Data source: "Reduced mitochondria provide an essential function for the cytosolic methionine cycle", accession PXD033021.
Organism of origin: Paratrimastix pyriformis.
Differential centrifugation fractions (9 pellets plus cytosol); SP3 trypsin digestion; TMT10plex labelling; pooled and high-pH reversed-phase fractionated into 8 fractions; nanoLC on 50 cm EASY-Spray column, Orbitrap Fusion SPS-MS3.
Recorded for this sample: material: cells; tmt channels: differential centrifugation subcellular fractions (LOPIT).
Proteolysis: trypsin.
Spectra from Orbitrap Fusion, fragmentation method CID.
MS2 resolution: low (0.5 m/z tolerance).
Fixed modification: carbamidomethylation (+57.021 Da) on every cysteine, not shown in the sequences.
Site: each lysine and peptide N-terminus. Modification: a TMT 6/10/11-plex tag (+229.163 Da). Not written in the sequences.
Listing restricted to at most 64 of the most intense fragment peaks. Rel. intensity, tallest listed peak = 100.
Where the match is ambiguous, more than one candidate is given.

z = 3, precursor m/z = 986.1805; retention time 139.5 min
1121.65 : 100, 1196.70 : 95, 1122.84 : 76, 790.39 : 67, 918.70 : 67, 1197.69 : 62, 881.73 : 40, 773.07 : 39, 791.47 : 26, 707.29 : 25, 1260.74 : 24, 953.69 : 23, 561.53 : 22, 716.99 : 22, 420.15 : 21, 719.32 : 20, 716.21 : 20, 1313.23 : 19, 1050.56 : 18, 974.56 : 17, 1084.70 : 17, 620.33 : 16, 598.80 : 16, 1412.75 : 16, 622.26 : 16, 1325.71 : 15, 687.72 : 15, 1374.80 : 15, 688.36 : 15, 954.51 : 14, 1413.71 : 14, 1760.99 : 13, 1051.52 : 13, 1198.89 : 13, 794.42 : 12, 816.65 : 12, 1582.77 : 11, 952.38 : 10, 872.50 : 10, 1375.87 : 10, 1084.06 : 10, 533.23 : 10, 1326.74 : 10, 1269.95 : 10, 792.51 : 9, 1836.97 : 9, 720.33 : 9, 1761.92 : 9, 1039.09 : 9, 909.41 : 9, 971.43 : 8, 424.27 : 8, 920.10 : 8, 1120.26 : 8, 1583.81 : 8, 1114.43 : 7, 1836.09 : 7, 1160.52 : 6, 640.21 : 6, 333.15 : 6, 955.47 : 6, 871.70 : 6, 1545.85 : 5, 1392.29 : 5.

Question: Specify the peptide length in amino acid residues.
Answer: The peptide has 28 residues.

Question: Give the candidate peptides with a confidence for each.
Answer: GFVSVAPYAPGVGLSEPFASSSSLSSAR [0.99]

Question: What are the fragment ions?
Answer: 333.15 = y3 | 420.15 = y4 | 533.23 = y5 | 794.42 = y8 | 952.38 = y10 | 1196.70 = y12 | 598.80 = y12++ | 1325.71 = y13 | 1412.75 = y14 | 1582.77 = y16 | 1836.09 = y19 | 918.70 = y19++ | 1084.06 = y22++ | 719.32 = b5 | 790.39 = b6 | 1050.56 = b8 | 1121.65 = b9 | 561.53 = b9++ | 1374.80 = b12 | 773.07 = b14++ | 816.65 = b15++ | 1760.99 = b16 | 909.41 = y19-H2O++ | 620.33 = y6 or b4 | 707.29 = y7 or y14++ | 720.33 = b5 M+1 | 791.47 = b6 M+1 | 1051.52 = b8 M+1 | 1122.84 = b9 M+1 | 1197.69 = y12 M+1 | 1326.74 = y13 M+1 | 1375.87 = b12 M+1 | 1583.81 = y16 M+1 | 1761.92 = b16 M+1 | 1836.97 = y19 M+1

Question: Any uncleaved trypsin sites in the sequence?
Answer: Missed sites: 0.

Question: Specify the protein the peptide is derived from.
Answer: Uncharacterized protein (PAPYR_9025, A0ABQ8U9E8), residues 127 to 154.

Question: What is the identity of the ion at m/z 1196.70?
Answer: The peak at m/z 1196.70 belongs to y12, i.e. the last 12 residues (PFASSSSLSSAR), charge 1+.